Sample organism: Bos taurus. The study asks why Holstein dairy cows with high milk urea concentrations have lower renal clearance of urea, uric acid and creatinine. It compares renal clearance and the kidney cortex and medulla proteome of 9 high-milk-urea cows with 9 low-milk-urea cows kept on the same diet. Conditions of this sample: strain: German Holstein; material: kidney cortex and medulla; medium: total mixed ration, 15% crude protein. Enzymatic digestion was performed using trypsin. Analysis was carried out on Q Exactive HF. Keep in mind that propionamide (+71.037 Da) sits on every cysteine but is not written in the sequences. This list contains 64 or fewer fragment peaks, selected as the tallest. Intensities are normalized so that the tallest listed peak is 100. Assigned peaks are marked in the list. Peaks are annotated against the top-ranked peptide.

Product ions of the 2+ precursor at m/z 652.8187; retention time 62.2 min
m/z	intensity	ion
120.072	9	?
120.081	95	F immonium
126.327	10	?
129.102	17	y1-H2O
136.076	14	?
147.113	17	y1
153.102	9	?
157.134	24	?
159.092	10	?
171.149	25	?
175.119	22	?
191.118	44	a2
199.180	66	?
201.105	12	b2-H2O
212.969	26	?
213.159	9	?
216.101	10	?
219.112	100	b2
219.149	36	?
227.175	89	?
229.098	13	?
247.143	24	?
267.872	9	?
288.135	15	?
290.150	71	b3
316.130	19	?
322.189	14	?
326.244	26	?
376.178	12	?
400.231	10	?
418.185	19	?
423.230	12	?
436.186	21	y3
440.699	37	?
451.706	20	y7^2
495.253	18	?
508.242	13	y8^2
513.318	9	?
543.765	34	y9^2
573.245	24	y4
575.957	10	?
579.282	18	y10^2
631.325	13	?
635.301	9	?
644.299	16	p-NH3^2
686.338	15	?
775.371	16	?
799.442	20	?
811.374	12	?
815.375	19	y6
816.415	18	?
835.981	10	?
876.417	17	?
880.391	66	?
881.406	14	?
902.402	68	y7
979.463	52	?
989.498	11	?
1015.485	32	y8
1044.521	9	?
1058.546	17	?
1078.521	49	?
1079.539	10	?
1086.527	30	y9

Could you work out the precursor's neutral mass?
Taking the proton mass 1.00728 off the m/z and then multiplying by 2 gives 1303.623 Da.

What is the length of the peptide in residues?
Peptide length = 11 residues.

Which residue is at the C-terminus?
It is lysine (K).

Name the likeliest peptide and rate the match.
FAALSELHCDK (confident, 99%)

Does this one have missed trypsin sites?
It has none.

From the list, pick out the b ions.
b2 and b3.